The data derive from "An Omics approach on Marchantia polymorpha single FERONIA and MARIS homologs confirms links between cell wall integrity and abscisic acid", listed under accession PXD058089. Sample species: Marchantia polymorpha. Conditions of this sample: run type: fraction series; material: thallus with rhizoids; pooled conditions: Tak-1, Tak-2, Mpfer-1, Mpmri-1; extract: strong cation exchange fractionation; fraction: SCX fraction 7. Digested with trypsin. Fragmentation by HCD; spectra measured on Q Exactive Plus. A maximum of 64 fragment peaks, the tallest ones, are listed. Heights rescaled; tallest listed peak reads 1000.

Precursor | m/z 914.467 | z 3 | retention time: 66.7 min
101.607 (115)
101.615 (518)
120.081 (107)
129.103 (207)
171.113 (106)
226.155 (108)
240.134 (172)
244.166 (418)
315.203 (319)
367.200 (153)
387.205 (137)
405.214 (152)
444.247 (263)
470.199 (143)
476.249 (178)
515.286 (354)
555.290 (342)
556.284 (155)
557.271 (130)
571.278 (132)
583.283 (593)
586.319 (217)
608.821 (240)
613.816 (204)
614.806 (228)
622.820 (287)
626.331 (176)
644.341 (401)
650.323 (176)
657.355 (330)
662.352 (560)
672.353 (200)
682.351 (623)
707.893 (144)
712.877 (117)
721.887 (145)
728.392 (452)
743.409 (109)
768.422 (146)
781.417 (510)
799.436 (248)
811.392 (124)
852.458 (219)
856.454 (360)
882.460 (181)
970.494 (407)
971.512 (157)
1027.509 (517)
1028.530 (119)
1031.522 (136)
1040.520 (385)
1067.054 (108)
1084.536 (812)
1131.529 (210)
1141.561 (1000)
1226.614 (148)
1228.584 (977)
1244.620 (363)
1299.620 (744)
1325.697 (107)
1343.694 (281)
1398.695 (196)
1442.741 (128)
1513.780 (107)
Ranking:
- EKFASVPSGGGGGIVVASGGGGGGAAAAAEAPK | 99%
PTMs: none
Formula: C117H189N35O41
Theoretical neutral mass: 2740.3780 Da
Explained intensity: 77%
Bonds covered: 21 of 32
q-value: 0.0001
Observed mass: 2740.379 Da
Identified fragments: 120.081 imm. F, 129.103 y1-H2O, 171.113 GI internal, 226.155 y2-H2O, 240.134 b2-H2O, 244.166 y2, 315.203 y3, 387.205 b3-H2O, 405.214 b3, 444.247 y4, 476.249 b4, 515.286 y5, 557.271 b13-H2O++, 571.278 y15++, 586.319 y6, 613.816 b14-H2O++, 614.806 y16++, 622.820 b14++, 644.341 b6-H2O, 650.323 y17++, 657.355 y7, 662.352 b6, 672.353 b15++, 712.877 b16-H2O++, 721.887 b16++, 728.392 y8, 781.417 y9-H2O, 799.436 y9, 856.454 y10, 882.460 y23-H2O++, 970.494 y12, 1027.509 y13, 1031.522 y27-H2O++, 1040.520 y27++, 1084.536 y14, 1131.529 b13, 1141.561 y15, 1226.614 b14-H2O, 1228.584 y16, 1244.620 b14, 1299.620 y17, 1325.697 b15-H2O, 1343.694 b15, 1398.695 y18, 1442.741 b16, 1513.780 b17